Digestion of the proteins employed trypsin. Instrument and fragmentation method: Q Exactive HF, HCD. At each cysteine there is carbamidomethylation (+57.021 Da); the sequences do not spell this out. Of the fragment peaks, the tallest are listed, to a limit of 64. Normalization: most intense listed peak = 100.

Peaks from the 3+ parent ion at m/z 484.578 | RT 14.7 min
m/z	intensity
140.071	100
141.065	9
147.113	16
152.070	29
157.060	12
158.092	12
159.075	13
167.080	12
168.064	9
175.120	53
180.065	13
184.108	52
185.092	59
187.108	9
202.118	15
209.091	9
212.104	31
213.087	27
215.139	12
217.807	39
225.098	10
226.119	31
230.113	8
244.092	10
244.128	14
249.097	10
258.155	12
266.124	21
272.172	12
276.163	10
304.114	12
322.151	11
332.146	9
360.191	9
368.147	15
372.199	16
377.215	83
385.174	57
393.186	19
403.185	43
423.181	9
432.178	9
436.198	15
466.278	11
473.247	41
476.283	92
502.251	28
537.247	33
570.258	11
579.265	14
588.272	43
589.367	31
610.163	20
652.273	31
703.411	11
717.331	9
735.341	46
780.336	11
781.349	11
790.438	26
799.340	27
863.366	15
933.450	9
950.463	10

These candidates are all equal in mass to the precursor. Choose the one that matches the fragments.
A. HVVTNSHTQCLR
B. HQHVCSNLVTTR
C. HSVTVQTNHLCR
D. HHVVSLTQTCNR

Best fit: B
The number of matched b and y ions is 1 for A, 13 for B, 2 for C and 2 for D.

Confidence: 0.99
Assignments:
y1: 175.120
y2: 276.163
y3: 377.215
y4: 476.283
y5: 589.367
y6: 703.411
y7: 790.438
y8: 950.463
b2: 266.124
b3: 403.185
b4: 502.251
b7: 863.366
b7++: 432.178
y1-NH3: 158.092
y2-H2O: 258.155
y3-NH3: 360.191
y8-NH3: 933.450
b2-NH3: 249.097
b3-H2O: 385.174
b7-H2O++: 423.181